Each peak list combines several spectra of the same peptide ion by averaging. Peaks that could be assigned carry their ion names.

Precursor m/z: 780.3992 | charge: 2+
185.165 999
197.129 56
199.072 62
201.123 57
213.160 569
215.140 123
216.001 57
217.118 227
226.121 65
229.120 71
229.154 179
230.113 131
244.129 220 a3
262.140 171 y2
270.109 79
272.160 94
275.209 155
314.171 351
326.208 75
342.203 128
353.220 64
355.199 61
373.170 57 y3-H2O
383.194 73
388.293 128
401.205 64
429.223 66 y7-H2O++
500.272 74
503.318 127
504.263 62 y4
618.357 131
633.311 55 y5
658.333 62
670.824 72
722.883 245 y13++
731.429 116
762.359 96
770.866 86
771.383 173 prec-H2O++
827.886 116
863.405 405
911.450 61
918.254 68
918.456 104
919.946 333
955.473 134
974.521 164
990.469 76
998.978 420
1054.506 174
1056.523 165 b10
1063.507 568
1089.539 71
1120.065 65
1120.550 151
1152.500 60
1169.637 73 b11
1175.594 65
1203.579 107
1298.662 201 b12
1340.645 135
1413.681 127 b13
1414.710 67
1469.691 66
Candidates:
- DGVSVAREIELEDK, probability 90%
PTMs: none
Formula: C65H110N18O26
Share of listed intensity explained: 17%
Source protein: Chaperonin GroEL (groEL, P0A6F5)
Residues: 52-65
Stretches of unproven order: G2-I9

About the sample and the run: Taxonomy: Escherichia coli. MS2 fragmentation method: HCD.